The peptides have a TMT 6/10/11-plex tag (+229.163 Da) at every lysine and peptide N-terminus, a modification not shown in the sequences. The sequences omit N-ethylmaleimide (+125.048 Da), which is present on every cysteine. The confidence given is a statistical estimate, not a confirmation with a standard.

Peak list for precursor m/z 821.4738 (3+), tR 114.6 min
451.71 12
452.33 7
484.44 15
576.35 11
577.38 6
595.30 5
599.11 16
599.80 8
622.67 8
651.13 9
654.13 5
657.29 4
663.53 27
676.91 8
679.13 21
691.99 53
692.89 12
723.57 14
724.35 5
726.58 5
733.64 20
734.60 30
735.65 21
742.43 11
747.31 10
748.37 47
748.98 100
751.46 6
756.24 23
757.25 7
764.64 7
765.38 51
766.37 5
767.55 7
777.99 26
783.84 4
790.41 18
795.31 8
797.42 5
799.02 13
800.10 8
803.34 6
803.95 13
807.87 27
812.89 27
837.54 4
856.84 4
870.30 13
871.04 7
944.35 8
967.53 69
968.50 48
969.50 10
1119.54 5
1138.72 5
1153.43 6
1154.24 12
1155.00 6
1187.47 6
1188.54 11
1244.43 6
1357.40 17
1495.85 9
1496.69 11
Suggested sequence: LKSDMYEGLPFFSKL (99%)
Modifications: only the fixed ones; Formula: C108[13C]12H187N20[15N]3O29S; Theoretical neutral mass: 2461.3899 Da; Protein: Calcium-independent phospholipase A2-gamma (Pnpla8, Q8K1N1); Location: 762-776; Protein's organism: Mus musculus; Order not fixed by the main ion series: L1-D4, M5-Y6, P10-F11, S13-K14
Fragment ions: 576.35 [y3] | 723.57 [y4] | 967.53 [y6] | 484.44 [y6++] | 451.71 [b4++] | 599.11 [b6++] | 663.53 [b7++] | 691.99 [b8++] | 1495.85 [b9] | 748.37 [b9++] | 777.99 [b14+++] | 870.30 [y5 or b11++] | 968.50 [y6 iso1]

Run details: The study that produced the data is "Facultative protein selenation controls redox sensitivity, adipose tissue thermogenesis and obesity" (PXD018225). Taxonomy: Mus musculus. Peptides were produced with trypsin as the protease. Run on LTQ Orbitrap Velos, fragmented with CID. Fragment tolerance: 0.5 m/z.